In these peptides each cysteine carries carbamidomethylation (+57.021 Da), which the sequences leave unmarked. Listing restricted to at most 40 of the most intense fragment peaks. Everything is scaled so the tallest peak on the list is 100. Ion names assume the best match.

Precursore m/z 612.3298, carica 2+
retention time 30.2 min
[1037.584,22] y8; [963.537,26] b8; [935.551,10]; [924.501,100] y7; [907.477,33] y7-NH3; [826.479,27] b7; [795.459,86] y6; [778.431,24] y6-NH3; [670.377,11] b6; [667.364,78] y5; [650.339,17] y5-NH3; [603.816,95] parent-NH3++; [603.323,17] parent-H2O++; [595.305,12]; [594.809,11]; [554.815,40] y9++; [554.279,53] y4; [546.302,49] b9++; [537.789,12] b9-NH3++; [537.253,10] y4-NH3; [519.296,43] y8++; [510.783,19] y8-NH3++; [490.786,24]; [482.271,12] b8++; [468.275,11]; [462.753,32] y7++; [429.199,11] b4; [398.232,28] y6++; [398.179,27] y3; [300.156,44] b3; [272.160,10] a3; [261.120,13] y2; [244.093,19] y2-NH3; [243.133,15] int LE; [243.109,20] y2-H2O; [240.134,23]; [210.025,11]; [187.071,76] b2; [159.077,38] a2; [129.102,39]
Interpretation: DALEKIRHQN
Match confidence: confident, 99%
Formula: C51H86N18O17 | Theoretical neutral mass: 1222.6418 Da | Mass error: +2.6 ppm | Bond coverage: 9 of 9 | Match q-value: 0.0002 | Order not fixed by the main ion series: none

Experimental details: Proteins were digested with Asp-N. The fragmentation method was HCD, and the measurements were made on Orbitrap Exploris 480.